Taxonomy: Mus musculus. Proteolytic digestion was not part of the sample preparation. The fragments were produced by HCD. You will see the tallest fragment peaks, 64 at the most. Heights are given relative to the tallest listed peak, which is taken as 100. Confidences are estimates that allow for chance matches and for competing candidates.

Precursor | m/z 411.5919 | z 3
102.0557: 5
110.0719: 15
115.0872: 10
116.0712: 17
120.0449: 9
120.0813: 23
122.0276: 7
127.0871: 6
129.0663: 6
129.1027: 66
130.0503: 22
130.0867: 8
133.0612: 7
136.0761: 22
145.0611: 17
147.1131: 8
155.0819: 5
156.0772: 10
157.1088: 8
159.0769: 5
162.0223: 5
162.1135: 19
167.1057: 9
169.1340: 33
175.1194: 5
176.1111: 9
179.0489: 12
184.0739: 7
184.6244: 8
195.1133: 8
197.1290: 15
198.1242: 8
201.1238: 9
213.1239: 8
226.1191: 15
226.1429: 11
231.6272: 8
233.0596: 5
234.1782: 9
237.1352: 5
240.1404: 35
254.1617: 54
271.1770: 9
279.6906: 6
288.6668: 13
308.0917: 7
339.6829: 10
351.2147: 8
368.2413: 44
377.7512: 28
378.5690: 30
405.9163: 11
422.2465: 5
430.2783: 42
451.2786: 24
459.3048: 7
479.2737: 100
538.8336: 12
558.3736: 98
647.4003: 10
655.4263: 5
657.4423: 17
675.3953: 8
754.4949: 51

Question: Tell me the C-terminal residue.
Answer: Residue: valine (V).

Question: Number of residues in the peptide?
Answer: The peptide has 11 residues.

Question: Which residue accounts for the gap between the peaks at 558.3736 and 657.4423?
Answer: The peaks are 99.0687 apart, matching valine (V) with residue mass 99.0684.

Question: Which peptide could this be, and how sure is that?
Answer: RPPQPVKGRVV
Probability correct: 0.99
Lower-ranked matches: none

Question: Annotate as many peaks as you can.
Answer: [(430.2783, "y4"), (558.3736, "y5"), (279.6906, "y5 2+"), (657.4423, "y6"), (754.4949, "y7"), (377.7512, "y7 2+"), (538.8336, "y10 2+"), (254.1617, "b2"), (351.2147, "b3"), (176.1111, "b3 2+"), (479.2737, "b4"), (240.1404, "b4 2+"), (288.6668, "b5 2+"), (675.3953, "b6"), (271.1770, "y5-NH3 2+"), (237.1352, "b2-NH3"), (167.1057, "b3-H2O 2+"), (231.6272, "b4-NH3 2+"), (422.2465, "b8-NH3 2+"), (451.2786, "a4"), (647.4003, "a6"), (405.9163, "precursor-NH3 3+"), (169.1340, "int(PV-CO)"), (195.1133, "int(PP)"), (197.1290, "int(PV)"), (198.1242, "int(PQ-CO)"), (226.1191, "int(PQ)")]

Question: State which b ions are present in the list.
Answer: b2, b3, b4, b5 and b6.

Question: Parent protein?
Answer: Carbonic anhydrase 3 (Ca3, P16015), residues 245 to 255.

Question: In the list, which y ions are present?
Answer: y4, y5, y6, y7 and y10.